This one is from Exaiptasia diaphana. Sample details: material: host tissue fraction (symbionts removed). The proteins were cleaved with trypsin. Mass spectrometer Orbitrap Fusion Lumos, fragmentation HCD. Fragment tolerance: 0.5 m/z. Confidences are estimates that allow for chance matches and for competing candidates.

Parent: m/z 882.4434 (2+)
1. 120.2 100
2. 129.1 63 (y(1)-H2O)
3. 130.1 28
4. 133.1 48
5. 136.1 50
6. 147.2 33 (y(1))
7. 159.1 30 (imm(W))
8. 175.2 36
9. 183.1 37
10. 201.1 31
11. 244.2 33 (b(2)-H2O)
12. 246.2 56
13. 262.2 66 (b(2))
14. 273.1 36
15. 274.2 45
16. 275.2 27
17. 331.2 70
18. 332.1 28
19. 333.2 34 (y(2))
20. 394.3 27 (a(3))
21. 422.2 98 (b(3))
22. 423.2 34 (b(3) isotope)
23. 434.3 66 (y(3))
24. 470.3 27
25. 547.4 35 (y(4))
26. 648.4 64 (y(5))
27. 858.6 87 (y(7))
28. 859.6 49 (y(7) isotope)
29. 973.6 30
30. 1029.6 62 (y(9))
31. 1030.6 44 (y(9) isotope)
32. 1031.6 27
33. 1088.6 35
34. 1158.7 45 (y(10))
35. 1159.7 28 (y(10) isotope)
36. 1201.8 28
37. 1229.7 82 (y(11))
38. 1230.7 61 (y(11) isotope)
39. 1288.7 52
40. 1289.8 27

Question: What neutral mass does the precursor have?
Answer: 1762.872 Da, which is the difference m/z − 1.00728 multiplied by 2.

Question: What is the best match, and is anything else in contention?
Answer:
#1 FNC[Carbamidomethyl]IAEGNPITITWK, high, 99%

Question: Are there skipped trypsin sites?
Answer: There are none.

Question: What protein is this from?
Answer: Ig-like domain-containing protein (A0A913Y7X4), residues 279 to 293.

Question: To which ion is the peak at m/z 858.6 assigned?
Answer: m/z 858.6, ion y(7), the last 7 residues (PITITWK), charge 1+.

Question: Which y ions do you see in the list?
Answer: y1, y2, y3, y4, y5, y7, y9, y10 and y11.